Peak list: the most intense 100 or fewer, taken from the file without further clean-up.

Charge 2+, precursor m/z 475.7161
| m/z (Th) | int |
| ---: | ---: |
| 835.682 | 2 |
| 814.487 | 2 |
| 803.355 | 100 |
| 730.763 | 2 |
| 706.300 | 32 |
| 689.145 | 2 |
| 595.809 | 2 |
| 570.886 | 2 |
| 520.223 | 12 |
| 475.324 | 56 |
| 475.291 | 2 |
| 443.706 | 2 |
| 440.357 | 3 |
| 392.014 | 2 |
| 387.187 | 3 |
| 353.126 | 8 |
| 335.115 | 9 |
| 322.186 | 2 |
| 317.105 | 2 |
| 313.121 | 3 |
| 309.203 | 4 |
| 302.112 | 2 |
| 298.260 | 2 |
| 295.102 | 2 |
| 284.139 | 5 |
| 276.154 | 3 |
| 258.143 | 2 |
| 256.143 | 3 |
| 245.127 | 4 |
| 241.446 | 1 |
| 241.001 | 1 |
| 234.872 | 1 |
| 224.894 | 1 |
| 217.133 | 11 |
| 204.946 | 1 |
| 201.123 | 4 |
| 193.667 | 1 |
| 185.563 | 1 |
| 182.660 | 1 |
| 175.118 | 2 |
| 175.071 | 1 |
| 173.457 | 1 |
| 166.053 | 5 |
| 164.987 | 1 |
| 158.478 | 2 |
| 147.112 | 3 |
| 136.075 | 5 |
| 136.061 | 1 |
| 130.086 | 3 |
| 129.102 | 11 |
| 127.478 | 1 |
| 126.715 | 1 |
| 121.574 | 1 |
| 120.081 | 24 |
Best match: FPWDEEK, 99%
Molecular formula: C45H59N9O14
Theoretical neutral mass: 949.4181 Da
Mass error: -0.5 ppm
Matched intensity: 61%
Bonds covered: 5 of 6
Residues whose order the peaks leave open: D4-E5
Fragment annotation:
- 120.081: imm. F
- 129.102: y1-H2O
- 130.086: y1-NH3
- 147.112: y1
- 217.133: a2
- 245.127: b2
- 256.143: int PW-CO
- 258.143: y2-H2O
- 276.154: y2
- 284.139: int PW
- 302.112: int WD
- 387.187: y3-H2O
- 520.223: y4
- 706.300: y5
- 803.355: y6

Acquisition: Organism(s): Arabidopsis thaliana. Conditions of this sample: strain: Col-0; extract: anti-YFP co-immunoprecipitate. Proteins were subjected to digestion with trypsin. Mass spectrometer used: Q Exactive. Fragment peaks have been charge-reduced to 1+ wherever their charge could be determined.